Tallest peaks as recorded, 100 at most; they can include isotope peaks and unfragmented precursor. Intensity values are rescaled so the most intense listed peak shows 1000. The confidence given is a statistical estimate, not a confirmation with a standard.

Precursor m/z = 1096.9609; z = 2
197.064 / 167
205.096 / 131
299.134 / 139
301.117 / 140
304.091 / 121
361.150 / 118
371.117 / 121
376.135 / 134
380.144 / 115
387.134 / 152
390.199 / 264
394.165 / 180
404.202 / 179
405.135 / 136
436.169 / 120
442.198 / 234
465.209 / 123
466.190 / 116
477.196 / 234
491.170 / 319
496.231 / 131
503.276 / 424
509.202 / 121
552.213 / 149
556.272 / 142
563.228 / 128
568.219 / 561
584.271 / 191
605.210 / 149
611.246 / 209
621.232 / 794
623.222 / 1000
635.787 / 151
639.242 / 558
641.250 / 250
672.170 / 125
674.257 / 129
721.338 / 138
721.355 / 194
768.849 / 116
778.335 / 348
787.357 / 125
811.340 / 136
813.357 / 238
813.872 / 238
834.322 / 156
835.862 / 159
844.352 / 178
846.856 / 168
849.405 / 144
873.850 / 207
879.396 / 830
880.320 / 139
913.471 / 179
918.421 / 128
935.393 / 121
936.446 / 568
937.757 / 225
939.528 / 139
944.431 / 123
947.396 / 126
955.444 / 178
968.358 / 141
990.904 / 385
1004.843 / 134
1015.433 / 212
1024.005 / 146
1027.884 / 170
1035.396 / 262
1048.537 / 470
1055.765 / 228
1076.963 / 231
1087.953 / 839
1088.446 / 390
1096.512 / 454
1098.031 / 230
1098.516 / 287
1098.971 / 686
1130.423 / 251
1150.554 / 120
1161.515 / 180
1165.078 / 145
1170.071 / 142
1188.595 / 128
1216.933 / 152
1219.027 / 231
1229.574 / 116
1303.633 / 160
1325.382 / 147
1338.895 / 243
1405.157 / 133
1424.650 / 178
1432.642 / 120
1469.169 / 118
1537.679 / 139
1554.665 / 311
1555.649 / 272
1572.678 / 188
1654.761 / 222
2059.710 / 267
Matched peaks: 390.199 (y3) | 503.276 (y4) | 721.355 (y5) | 849.405 (y6) | 936.446 (y7) | 1554.665 (y12) | 813.357 (y13^2) | 1015.433 (y17^2) | 639.242 (b6) | 918.421 (y7-H2O) | 1161.515 (y9-H2O) | 768.849 (y12-H2O^2) | 621.232 (b6-H2O) | 611.246 (a6) | 1087.953 (parent-H2O^2) | 1088.446 (parent-H2O^2 iso1)
Peptide: YTMGDAPDYDQSQW[Dioxidation]LNEK - probable, 90%
Modifications: dioxidation on W14
Formula: C94H133N23O36S
Calculated monoisotopic mass: 2191.9004 Da
Precursor mass error: +3.1 ppm
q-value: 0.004
Neutral mass: 2191.907 Da

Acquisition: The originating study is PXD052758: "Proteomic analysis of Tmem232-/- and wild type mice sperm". Origin (species): Mus musculus. Sample details: material: sperm from caudal epididymis; time: 8 weeks old; multiplexed genotypes: Tmem232 knockout and wild type. Protein cleavage by trypsin. Instrument of acquisition: timsTOF Pro. Processing: isotope clusters collapsed and converted to charge 1; other peaks left as measured.